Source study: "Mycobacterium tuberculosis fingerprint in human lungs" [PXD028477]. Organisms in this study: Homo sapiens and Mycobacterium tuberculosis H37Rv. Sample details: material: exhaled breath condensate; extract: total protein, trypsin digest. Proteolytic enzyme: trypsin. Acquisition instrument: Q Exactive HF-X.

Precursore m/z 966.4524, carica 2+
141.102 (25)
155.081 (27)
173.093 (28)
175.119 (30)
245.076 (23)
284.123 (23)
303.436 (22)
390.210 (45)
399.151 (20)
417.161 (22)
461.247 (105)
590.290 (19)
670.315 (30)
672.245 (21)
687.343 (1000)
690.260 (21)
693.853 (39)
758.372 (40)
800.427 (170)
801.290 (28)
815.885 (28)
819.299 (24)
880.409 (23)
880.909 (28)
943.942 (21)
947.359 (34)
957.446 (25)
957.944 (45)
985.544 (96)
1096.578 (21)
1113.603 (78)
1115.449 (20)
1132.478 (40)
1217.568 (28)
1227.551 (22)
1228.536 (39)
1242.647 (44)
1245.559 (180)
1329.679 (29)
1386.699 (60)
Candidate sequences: {"ATEDEGSEQK[Carbamidomethyl]IPEATNR": "high"}
PTMs: carbamidomethylation on K10 | Error: +1.8 ppm | Explained intensity: 97% | Bond coverage: 14 of 16 | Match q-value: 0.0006 | From protein: Antithrombin-III (SERPINC1, P01008) | Position in protein: 62-78 | Species: Homo sapiens | Neutral mass: 1930.890 Da | Residues the ladder does not order: A1-T2, T15-N16
Fragment annotation:
155.081  b2-H2O
173.093  b2
175.119  y1
245.076  int. ED
284.123  b3-H2O
390.210  y3
399.151  b4-H2O
417.161  b4
461.247  y4
590.290  y5
670.315  y6-NH3
672.245  b7-H2O
687.343  y6
690.260  b7
693.853  y12++
758.372  y13++
800.427  y7
801.290  b8-H2O
815.885  y14++
819.299  b8
880.409  y15++
880.909  y15++ M+1
947.359  b9
957.446  precursor-H2O++
957.944  precursor-NH3++
985.544  y8
1096.578  y9-NH3
1113.603  y9
1115.449  b10-NH3
1132.478  b10
1217.568  a11
1227.551  b11-H2O
1228.536  b11-NH3
1242.647  y10
1245.559  b11
1329.679  y11
1386.699  y12